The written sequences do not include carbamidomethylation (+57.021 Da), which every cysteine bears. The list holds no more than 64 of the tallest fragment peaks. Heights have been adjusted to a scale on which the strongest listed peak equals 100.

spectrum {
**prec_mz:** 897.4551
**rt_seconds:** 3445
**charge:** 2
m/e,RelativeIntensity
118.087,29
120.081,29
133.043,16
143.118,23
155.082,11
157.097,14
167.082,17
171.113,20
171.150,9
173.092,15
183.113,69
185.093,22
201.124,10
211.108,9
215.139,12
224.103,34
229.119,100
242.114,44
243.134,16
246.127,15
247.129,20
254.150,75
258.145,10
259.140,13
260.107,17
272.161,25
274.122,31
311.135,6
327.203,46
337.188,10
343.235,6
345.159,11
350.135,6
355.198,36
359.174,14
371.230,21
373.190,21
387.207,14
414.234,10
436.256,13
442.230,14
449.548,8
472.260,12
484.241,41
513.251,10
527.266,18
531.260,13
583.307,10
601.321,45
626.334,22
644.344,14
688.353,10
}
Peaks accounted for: 118.087 (y1), 120.081 (immonium F), 133.043 (immonium C(cam)), 155.082 (b2-H2O), 173.092 (b2), 224.103 (PSG-H2O internal), 229.119 (y2-H2O), 242.114 (PSG internal), 247.129 (y2), 254.150 (b3-H2O), 258.145 (SGL internal), 272.161 (b3), 343.235 (a4), 350.135 (SDF internal), 355.198 (PSGL internal), 359.174 (VVC internal), 371.230 (b4), 373.190 (VCL internal), 387.207 (CLI internal), 472.260 (VVCL internal), 484.241 (PSGLE internal), 513.251 (b5-H2O), 531.260 (b5), 583.307 (y6-H2O), 601.321 (y6), 626.334 (b6-H2O), 644.344 (b6), 688.353 (y7)
Proposed peptides:
1. ATVVCLISDFSPSGLEV (confidence 99%)
PTMs: only the fixed ones | Elemental formula: C79H128N18O27S | Calculated monoisotopic mass: 1792.8917 Da | Explained intensity: 62% | Bonds covered: 9 of 16 | Termini: one end was not made by the enzyme

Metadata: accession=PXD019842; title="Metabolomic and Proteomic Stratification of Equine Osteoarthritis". Material from Equus caballus was analysed. Sample conditions: material: synovial fluid; extract: native (no depletion). Peptides were generated by digestion with trypsin. Analysis was carried out on Q Exactive.